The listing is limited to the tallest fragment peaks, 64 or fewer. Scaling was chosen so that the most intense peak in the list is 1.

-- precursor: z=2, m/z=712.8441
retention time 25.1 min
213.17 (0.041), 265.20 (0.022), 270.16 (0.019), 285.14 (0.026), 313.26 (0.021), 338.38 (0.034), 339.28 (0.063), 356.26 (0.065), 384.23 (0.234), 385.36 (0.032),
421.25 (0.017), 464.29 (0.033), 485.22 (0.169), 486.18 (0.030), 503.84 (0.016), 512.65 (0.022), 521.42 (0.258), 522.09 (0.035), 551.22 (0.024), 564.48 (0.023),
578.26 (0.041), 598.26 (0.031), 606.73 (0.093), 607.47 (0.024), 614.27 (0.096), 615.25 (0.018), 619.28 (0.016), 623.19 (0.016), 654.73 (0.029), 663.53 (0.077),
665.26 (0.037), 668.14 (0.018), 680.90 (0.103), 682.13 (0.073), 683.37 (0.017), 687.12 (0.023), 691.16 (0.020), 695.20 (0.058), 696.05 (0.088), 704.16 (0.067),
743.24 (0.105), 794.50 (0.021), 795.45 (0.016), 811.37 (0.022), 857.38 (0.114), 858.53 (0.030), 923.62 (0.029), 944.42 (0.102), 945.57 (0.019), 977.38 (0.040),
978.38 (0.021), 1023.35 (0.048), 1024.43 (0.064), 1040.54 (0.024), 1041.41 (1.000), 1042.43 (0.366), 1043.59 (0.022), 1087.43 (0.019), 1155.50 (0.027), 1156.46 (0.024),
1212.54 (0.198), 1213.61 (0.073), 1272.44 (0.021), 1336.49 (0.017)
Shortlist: {"VLGNPSNEEM[Oxidation]NAK[Label:13C(6)]": 0.99}
Mass error: +1.9 ppm | Matched intensity: 77% | Bond coverage: 11 of 12 | Protein's organism: Mus musculus | Precursor neutral mass: 1423.674 Da | Order not shown by the fragments: N11-A12
Assigned peaks:
213.17 (0.041) b2, 265.20 (0.022) none, 270.16 (0.019) b3, 285.14 (0.026) none, 313.26 (0.021) none, 338.38 (0.034) none, 339.28 (0.063) none, 356.26 (0.065) a4, 384.23 (0.234) b4, 385.36 (0.032) b4+i,
421.25 (0.017) none, 464.29 (0.033) b5-NH3, 485.22 (0.169) y4, 486.18 (0.030) y4+i, 503.84 (0.016) none, 512.65 (0.022) none, 521.42 (0.258) y9²⁺, 522.09 (0.035) none, 551.22 (0.024) b6-NH3, 564.48 (0.023) none,
578.26 (0.041) y10²⁺, 598.26 (0.031) none, 606.73 (0.093) y11²⁺, 607.47 (0.024) none, 614.27 (0.096) y5, 615.25 (0.018) y5+i, 619.28 (0.016) none, 623.19 (0.016) none, 654.73 (0.029) none, 663.53 (0.077) y12²⁺,
665.26 (0.037) b7-NH3, 668.14 (0.018) none, 680.90 (0.103) none, 682.13 (0.073) none, 683.37 (0.017) none, 687.12 (0.023) none, 691.16 (0.020) none, 695.20 (0.058) none, 696.05 (0.088) none, 704.16 (0.067) none,
743.24 (0.105) y6, 794.50 (0.021) b8-NH3, 795.45 (0.016) none, 811.37 (0.022) b8, 857.38 (0.114) y7, 858.53 (0.030) y7+i, 923.62 (0.029) none, 944.42 (0.102) y8, 945.57 (0.019) y8+i, 977.38 (0.040) none,
978.38 (0.021) none, 1023.35 (0.048) y9-H2O, 1024.43 (0.064) y9-NH3, 1040.54 (0.024) none, 1041.41 (1.000) y9, 1042.43 (0.366) y9+i, 1043.59 (0.022) none, 1087.43 (0.019) b10, 1155.50 (0.027) y10, 1156.46 (0.024) y10+i,
1212.54 (0.198) y11, 1213.61 (0.073) y11+i, 1272.44 (0.021) b12, 1336.49 (0.017) none

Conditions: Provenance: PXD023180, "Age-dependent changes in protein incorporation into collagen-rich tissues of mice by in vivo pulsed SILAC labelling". The biological material was derived from Mus musculus. The sample: treatment: pulsed SILAC heavy lysine diet. Digest: trypsin. For these spectra the fragmentation method was CID. Fragment tolerance: 0.5 m/z.